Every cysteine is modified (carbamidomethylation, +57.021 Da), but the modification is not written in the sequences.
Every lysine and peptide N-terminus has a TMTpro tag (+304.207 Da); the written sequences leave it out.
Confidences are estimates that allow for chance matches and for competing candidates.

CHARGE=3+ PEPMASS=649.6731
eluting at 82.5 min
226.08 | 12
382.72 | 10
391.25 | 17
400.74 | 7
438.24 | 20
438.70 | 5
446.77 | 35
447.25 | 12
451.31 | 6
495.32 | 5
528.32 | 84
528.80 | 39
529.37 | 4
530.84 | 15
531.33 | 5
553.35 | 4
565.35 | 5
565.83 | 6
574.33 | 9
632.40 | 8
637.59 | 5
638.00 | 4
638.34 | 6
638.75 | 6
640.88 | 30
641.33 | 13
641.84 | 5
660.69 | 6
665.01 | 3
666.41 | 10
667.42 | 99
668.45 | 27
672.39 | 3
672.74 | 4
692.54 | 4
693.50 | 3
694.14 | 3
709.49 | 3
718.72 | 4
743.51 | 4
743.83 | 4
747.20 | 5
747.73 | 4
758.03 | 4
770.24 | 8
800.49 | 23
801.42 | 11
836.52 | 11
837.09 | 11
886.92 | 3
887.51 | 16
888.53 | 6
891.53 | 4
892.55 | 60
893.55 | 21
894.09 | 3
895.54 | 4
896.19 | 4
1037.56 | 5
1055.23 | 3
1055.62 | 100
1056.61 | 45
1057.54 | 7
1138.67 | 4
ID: FTNPQPASPWDNLR
Match probability: 90%
Alternatives: none in contention
Mods: only the fixed ones; Error: +0.2 ppm; Intensity explained: 67%; Observed mass: 1945.997 Da; Order not shown by the fragments: F1-T2, P6-A7, P9-R14
Fragment ions:
| m/z | ion |
|---|---|
| 800.49 | y6 |
| 400.74 | y6²⁺ |
| 887.51 | y7 |
| 1055.62 | y9 |
| 528.32 | y9²⁺ |
| 640.88 | y11²⁺ |
| 553.35 | b2 |
| 667.42 | b3 |
| 382.72 | b4²⁺ |
| 892.55 | b5 |
| 446.77 | b5²⁺ |
| 530.84 | b7²⁺ |
| 574.33 | b8²⁺ |
| 1037.56 | y9-H2O |
| 565.35 | b8-H2O²⁺ |
| 668.45 | b3 13C |
| 801.42 | y6 13C |
| 888.53 | y7 13C |
| 893.55 | b5 13C |
| 1056.61 | y9 13C |

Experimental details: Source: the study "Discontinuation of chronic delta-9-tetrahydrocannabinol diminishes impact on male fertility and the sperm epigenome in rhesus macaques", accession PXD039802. The biological source of the sample is Macaca mulatta. Conditions of this sample: run type: fraction series; material: seminal fluid; mixed conditions: pre-THC, moderate THC, heavy THC and post-discontinuation samples plus pooled reference. Digestion enzyme: trypsin. Source instrument: Orbitrap Fusion. Fragment masses are of low resolution, good to about 0.5 m/z.